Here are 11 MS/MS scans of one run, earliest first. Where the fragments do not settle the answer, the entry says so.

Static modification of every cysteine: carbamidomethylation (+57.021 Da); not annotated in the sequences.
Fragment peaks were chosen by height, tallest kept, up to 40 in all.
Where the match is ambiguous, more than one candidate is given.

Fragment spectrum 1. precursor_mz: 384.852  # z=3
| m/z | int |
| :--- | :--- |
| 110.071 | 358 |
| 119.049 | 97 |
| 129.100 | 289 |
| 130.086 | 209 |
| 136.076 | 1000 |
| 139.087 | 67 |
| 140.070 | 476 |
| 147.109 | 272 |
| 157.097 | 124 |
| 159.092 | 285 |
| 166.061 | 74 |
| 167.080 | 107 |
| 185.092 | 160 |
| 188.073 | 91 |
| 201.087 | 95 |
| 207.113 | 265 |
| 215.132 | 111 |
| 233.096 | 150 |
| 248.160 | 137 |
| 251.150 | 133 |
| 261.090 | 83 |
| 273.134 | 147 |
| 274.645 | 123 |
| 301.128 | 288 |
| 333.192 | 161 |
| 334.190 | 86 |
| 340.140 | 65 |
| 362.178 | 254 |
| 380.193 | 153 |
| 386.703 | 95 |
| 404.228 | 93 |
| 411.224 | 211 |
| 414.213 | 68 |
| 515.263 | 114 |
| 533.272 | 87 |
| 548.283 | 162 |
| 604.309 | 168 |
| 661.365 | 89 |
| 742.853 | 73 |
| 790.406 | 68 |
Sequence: ETMEIHYTK with an M+1 precursor (confidence 99%)
Monoisotopic mass: 1150.5329 Da
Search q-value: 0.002
Peak assignments: 110.071 (H immonium), 130.086 (y(1)-17), 136.076 (Y immonium), 248.160 (y(2)), 274.645 (y(4)^2), 380.193 (int(EIH)), 386.703 (y(6)-18^2), 411.224 (y(3)), 414.213 (int(IHY)), 515.263 (int(IHYT)), 548.283 (y(4)), 661.365 (y(5)), 790.406 (y(6))

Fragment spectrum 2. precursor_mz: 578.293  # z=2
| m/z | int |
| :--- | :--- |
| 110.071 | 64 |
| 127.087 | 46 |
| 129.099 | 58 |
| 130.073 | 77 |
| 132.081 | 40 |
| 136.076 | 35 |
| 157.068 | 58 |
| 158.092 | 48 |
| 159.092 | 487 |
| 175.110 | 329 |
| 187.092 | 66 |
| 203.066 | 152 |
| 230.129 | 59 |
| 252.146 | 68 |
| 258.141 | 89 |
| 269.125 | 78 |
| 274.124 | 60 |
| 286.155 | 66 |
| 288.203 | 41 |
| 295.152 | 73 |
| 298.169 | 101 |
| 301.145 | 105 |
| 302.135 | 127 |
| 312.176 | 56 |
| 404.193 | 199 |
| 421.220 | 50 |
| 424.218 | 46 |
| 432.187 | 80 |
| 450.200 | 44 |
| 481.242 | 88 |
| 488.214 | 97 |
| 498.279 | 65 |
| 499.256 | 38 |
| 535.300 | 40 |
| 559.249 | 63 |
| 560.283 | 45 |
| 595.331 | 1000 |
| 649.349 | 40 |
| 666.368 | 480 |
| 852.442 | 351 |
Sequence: SDVWAPSVHR with an M+2 precursor (confidence 99%)
Monoisotopic mass: 1152.5676 Da
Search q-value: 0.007
Peak assignments: 110.071 (H immonium), 158.092 (y(1)-17), 159.092 (W immonium), 203.066 (b(2)), 286.155 (int(VW)), 295.152 (y(2)-17), 298.169 (y(5)^2), 302.135 (b(3)), 312.176 (y(2)), 421.220 (int(PSVH)), 488.214 (b(4)), 498.279 (y(4)), 559.249 (b(5)), 595.331 (y(5)), 666.368 (y(6)), 852.442 (y(7))

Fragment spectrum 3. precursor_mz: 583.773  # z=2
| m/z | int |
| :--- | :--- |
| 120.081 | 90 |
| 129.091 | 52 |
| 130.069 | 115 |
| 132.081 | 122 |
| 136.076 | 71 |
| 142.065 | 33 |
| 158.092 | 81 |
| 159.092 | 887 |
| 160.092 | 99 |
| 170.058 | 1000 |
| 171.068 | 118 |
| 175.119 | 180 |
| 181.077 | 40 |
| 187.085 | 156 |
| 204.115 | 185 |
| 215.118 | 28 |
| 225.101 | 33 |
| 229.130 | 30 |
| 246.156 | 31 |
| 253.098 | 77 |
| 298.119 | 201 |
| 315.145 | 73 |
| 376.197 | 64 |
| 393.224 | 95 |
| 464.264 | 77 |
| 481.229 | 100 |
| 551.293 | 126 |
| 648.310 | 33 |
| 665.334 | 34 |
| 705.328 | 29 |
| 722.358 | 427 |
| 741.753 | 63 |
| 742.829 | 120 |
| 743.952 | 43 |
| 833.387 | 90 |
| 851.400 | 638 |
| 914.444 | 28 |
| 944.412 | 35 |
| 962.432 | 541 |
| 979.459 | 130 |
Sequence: WQEGNSAFAR with an M+1 precursor (confidence 99%)
Monoisotopic mass: 1164.5312 Da
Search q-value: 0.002
Peak assignments: 120.081 (F immonium), 158.092 (y(1)-17), 159.092 (W immonium), 175.119 (y(1)), 229.130 (y(2)-17), 246.156 (y(2)), 298.119 (b(2)-17), 315.145 (b(2)), 376.197 (y(3)-17), 393.224 (y(3)), 464.264 (y(4)), 481.229 (y(9)-18^2), 551.293 (y(5)), 648.310 (y(6)-17), 665.334 (y(6)), 705.328 (y(7)-17), 722.358 (y(7)), 833.387 (y(8)-18), 851.400 (y(8)), 962.432 (y(9)-17), 979.459 (y(9))

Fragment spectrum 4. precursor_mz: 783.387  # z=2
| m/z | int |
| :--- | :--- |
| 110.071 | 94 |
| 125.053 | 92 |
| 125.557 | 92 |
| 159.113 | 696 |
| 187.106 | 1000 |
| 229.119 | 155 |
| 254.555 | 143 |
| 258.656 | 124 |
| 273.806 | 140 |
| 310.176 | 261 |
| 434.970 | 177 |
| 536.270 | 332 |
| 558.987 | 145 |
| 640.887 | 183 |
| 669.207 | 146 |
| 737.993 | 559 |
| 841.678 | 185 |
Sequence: SVVESYVQHPEYK with an M+1 precursor (confidence 65%)
Peak assignments: 110.071 (H immonium), 159.113 (a(2)), 187.106 (b(2)), 229.119 (int(VE)), 310.176 (y(2)), 536.270 (y(4))

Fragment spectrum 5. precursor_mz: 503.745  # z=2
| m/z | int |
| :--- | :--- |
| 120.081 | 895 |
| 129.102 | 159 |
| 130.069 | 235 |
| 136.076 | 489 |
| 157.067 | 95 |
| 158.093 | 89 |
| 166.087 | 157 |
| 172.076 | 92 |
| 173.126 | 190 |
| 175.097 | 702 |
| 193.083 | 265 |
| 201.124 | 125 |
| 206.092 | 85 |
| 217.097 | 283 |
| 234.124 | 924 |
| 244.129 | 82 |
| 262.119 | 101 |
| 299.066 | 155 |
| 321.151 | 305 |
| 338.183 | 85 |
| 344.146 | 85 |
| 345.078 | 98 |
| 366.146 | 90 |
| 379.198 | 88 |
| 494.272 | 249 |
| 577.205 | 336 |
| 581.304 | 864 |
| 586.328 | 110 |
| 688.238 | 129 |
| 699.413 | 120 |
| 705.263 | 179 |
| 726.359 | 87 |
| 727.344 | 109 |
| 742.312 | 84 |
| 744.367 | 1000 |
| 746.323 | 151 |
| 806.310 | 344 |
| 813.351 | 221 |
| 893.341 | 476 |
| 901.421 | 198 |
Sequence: NFYSGVYR with an M+1 precursor (confidence 98%)
Monoisotopic mass: 1004.4716 Da
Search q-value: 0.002
Peak assignments: 120.081 (F immonium), 136.076 (Y immonium), 158.093 (y(1)-17), 234.124 (a(2)), 244.129 (int(SGV)), 262.119 (b(2)), 338.183 (y(2)), 494.272 (y(4)), 581.304 (y(5)), 726.359 (y(6)-18), 727.344 (y(6)-17), 744.367 (y(6)), 813.351 (b(7)-18)

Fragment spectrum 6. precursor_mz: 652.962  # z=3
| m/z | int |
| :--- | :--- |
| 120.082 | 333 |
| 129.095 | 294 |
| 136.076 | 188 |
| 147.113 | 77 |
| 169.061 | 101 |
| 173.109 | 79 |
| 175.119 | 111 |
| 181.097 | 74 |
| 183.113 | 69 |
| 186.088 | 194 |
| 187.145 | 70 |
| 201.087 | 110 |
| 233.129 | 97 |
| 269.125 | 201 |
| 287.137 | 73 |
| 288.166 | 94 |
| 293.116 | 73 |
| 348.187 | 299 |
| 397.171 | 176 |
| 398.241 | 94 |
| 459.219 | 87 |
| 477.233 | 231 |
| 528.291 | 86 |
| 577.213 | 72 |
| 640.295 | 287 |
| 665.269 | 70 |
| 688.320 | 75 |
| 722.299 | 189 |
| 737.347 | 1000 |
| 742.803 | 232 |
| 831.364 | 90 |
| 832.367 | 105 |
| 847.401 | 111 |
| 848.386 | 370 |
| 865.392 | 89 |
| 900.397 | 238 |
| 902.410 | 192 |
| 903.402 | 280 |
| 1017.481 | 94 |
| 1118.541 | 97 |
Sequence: CASQFAGAAEVQPYEGSGK (confidence 90%)
Monoisotopic mass: 1955.8683 Da
Peak assignments: 120.082 (F immonium), 136.076 (Y immonium), 147.113 (y(1)), 201.087 (int(AE)), 269.125 (int(ASQ-18)), 287.137 (int(ASQ)), 293.116 (int(YE)), 348.187 (y(4)), 459.219 (y(5)-18), 477.233 (y(5)), 577.213 (b(5)-17), 640.295 (y(6)), 665.269 (b(6)), 722.299 (b(7)), 737.347 (y(7)), 847.401 (y(8)-18), 848.386 (y(8)-17), 865.392 (y(8))

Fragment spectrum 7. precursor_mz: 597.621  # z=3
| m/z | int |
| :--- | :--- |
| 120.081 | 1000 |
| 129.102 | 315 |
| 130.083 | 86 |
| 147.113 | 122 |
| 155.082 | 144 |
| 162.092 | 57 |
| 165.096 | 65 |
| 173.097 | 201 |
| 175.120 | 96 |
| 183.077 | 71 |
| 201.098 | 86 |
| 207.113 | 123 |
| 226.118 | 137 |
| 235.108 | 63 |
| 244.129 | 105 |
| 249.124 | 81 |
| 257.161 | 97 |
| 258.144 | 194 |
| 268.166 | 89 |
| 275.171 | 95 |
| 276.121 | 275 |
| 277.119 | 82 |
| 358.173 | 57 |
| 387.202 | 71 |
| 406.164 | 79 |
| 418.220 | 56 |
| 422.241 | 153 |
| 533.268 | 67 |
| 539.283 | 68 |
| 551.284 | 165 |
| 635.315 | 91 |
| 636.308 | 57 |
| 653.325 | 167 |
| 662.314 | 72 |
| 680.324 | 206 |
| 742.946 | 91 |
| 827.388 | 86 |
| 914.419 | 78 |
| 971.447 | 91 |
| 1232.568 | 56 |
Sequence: EAIDKNFGSFEEFQK with an M+2 precursor (confidence 99%)
Monoisotopic mass: 1787.8366 Da
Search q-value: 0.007
Peak assignments: 120.081 (F immonium), 129.102 (y(1)-18), 147.113 (y(1)), 183.077 (b(2)-18), 207.113 (int(SF-28)), 235.108 (int(SF)), 244.129 (int(DK)), 249.124 (int(FE-28)), 257.161 (y(2)-18), 258.144 (y(2)-17), 275.171 (y(2)), 277.119 (int(FE)), 358.173 (int(DKN)), 422.241 (y(3)), 533.268 (y(4)-18), 539.283 (b(5)-18), 551.284 (y(4)), 653.325 (b(6)-18), 662.314 (y(5)-18), 680.324 (y(5)), 827.388 (y(6)), 914.419 (y(7)), 971.447 (y(8)), 1232.568 (y(10))

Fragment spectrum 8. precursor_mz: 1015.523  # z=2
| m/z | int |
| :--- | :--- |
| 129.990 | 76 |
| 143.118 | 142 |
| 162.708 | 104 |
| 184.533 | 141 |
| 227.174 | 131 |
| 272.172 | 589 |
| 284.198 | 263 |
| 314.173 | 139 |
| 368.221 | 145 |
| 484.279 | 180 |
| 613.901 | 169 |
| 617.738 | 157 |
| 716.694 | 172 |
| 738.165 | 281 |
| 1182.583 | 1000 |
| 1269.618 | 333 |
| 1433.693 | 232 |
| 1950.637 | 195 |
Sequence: GIIIEAYSPLGNNQTGEPR with an M+1 precursor (confidence 60%)
Peak assignments: 143.118 (a(2)), 227.174 (int(II)), 272.172 (y(2)), 284.198 (b(3)), 314.173 (int(IEA)), 1182.583 (y(11)), 1269.618 (y(12))

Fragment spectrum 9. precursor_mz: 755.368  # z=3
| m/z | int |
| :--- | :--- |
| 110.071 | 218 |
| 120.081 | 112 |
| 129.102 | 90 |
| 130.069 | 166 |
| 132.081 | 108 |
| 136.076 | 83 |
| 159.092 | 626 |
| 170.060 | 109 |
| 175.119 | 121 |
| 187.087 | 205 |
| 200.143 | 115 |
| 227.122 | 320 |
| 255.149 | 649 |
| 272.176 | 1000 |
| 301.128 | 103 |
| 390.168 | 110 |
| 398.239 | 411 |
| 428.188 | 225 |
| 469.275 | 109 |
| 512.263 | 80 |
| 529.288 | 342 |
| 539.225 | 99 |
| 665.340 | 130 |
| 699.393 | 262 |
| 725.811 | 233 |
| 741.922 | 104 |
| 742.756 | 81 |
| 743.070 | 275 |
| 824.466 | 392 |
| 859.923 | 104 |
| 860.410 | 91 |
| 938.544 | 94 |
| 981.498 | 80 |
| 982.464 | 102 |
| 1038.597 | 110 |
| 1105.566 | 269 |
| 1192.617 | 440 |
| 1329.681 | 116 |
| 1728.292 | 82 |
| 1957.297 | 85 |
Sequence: WIGSTPEYHSGTTFGLPWAR with an M+1 precursor (confidence 90%)
Monoisotopic mass: 2262.0858 Da
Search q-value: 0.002
Peak assignments: 110.071 (H immonium), 120.081 (F immonium), 136.076 (Y immonium), 159.092 (W immonium), 175.119 (y(1)), 272.176 (a(2)), 301.128 (int(YH)), 390.168 (int(PEY)), 512.263 (y(4)-17), 529.288 (y(4)), 665.340 (y(12)^2), 699.393 (y(6)), 859.923 (y(15)^2), 982.464 (y(18)^2), 1105.566 (y(10)), 1192.617 (y(11)), 1329.681 (y(12))

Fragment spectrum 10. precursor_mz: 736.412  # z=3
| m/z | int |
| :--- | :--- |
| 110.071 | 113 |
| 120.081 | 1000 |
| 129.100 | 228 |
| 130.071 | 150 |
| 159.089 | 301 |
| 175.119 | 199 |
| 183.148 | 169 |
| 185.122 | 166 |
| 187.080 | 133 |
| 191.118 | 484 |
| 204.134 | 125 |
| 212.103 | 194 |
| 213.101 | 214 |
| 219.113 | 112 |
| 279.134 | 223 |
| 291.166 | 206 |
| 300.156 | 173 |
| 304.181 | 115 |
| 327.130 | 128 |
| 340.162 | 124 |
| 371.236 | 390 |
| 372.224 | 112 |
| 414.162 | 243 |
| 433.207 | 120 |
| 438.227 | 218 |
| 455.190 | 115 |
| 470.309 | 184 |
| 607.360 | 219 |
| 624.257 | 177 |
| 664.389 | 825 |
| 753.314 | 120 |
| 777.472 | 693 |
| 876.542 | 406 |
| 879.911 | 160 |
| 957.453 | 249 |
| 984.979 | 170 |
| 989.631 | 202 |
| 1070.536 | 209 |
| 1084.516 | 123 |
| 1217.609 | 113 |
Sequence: DAIADKEVDLFLVIGHVPVR with an M+1 precursor (confidence 99%)
Monoisotopic mass: 2205.2158 Da
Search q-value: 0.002
From protein: Hypotheticalsprotein (CB0940_06065, A0A2G5HXJ2)
Peak assignments: 110.071 (H immonium), 120.081 (F immonium), 175.119 (y(1)), 300.156 (b(3)), 371.236 (y(3)), 470.309 (y(4)), 664.389 (y(6)), 777.472 (y(7)), 876.542 (y(8)), 957.453 (b(9)), 989.631 (y(9)), 1070.536 (b(10)), 1217.609 (b(11))

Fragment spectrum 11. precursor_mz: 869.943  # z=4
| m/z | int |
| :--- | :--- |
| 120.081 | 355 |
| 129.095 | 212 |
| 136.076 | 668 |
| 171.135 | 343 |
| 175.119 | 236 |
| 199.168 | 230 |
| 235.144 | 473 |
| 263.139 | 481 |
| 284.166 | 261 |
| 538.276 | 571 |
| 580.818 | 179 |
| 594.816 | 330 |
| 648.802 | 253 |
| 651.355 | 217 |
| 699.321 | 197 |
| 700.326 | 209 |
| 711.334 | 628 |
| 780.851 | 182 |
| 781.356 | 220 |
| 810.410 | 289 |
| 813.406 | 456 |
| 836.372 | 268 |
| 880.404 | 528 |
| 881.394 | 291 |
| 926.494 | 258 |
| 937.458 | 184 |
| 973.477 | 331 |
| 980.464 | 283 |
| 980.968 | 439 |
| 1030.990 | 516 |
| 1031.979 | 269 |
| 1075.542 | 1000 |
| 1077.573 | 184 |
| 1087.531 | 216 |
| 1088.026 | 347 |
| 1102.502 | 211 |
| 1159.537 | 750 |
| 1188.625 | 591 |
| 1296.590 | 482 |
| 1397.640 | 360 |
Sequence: VYIGNKDVADIILTSIAQYTHGEYVSTQGYR with an M+2 precursor (confidence 99%)
Monoisotopic mass: 3473.7467 Da
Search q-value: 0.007
From protein: Ecp2 effector protein-like domain-containing protein (CKM354_001213000, A0A9P3CZG7)
Peak assignments: 136.076 (Y immonium), 175.119 (y(1)), 235.144 (a(2)), 263.139 (b(2)), 538.276 (b(10)^2), 594.816 (b(11)^2), 648.802 (y(11)^2), 651.355 (b(12)^2), 699.321 (y(12)^2), 711.334 (y(6)), 780.851 (y(13)^2), 781.356 (y(13)^2 isotope), 810.410 (y(7)), 836.372 (y(14)-17^2), 880.404 (y(15)^2), 973.477 (y(8)), 980.464 (y(17)^2), 980.968 (y(17)^2 isotope), 1030.990 (y(18)^2), 1075.542 (b(10)), 1087.531 (y(19)^2), 1088.026 (y(19)^2 isotope), 1102.502 (y(9)), 1159.537 (y(10)), 1188.625 (b(11)), 1296.590 (y(11)), 1397.640 (y(12))

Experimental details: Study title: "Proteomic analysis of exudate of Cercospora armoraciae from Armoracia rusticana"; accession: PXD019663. Material from Cercospora armoraciae was analysed. Sample conditions: material: hyphal exudate droplets; medium: potato dextrose agar; time: 20 days growth. Protease: trypsin. The peptides were measured on Orbitrap Fusion Lumos.